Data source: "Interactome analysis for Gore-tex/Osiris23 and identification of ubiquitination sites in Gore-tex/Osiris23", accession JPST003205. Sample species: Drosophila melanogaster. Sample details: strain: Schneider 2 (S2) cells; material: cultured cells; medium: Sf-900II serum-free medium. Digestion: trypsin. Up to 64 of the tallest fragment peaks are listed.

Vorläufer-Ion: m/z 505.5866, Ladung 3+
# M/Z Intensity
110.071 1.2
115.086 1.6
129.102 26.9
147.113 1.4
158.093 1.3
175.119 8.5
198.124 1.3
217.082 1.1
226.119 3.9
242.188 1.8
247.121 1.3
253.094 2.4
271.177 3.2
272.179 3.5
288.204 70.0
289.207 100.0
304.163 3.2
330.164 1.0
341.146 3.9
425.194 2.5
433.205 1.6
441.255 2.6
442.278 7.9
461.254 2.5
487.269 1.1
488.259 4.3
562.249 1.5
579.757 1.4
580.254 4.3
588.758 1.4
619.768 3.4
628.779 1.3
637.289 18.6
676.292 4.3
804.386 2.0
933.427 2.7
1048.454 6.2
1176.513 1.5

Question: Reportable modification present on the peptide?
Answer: No.

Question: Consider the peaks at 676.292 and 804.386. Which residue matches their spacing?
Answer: Taking the difference yields 128.094, in agreement with lysine (K), residue mass 128.095.

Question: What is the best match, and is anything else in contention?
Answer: LKPQDEKNEEER - very strong

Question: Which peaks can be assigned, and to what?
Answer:
158.093 y1-NH3+
175.119 y1+
242.188 b2+
304.163 y2+
425.194 y10+++
433.205 y3+
562.249 y4+
579.757 y9-H2O++
580.254 y9-NH3++
588.758 y9++
628.779 y10-NH3++
637.289 y10++
676.292 y5+
804.386 y6+
933.427 y7+
1048.454 y8+
1176.513 y9+